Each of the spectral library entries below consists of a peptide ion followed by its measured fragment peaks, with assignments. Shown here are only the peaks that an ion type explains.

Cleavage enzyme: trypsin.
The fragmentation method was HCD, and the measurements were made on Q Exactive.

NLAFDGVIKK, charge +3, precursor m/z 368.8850
84.081 <21>[imm K-NH3]  86.097 <100>[imm L/I]  87.055 <8>[a1+]
88.039 <9>[imm D]  120.081 <41>[imm F]  129.103 <36>[y1-H2O+]
130.087 <13>[y1-NH3+]  147.113 <24>[y1+]  157.134 <4>[internal-LA-CO]
185.128 <5>[internal-LA]  191.118 <24>[internal-AF-CO]  200.140 <33>[a2+]
219.114 <6>[internal-AF]  228.135 <7>[b2+]  242.186 <8>[internal-IK]
263.103 <4>[internal-FD]  272.124 <7>[internal-DGV]  272.694 <6>[y5++]
275.208 <8>[y2+]  330.209 <7>[y6++]  388.294 <11>[y3+]
403.744 <8>[y7++]  439.264 <5>[y8++]  544.385 <10>[y5+]
659.411 <16>[y6+]
How sure: 0.99